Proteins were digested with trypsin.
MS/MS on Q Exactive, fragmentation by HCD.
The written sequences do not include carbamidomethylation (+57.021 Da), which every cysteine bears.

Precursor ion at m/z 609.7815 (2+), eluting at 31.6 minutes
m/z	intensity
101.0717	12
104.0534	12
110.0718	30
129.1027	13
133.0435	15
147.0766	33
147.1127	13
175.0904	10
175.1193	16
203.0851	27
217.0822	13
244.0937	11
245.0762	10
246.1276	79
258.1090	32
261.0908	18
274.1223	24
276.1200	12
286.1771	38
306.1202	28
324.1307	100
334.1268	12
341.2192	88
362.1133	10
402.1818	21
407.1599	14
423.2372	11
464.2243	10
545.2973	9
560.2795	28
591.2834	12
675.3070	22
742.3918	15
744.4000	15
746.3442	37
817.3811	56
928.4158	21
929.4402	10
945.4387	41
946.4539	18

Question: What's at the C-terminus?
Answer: It is arginine (R).

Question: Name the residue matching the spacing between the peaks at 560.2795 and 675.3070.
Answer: The observed gap, 115.0275, agrees with the residue mass of aspartate (D), 115.0269.

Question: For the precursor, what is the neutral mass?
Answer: It is 1217.548 Da, since (m/z − 1.00728) × 2 gives that value.

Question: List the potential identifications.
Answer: {"CLQAADGEAQR": "99%"}

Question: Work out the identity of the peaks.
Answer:
101.0717	imm. Q
133.0435	a1
175.1193	y1
244.0937	internal-ADG
246.1276	a2
258.1090	internal-AAD
274.1223	b2
402.1818	b3
560.2795	y5
675.3070	y6
746.3442	y7
817.3811	y8
928.4158	y9-17
945.4387	y9

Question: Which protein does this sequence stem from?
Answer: ATPase WRNIP1 (WRNIP1, A0A8V0YDY1, Gallus gallus), residues 29 to 39.

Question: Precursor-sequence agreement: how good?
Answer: The calculated m/z comes out at 609.7802, for an error of +2.1 ppm.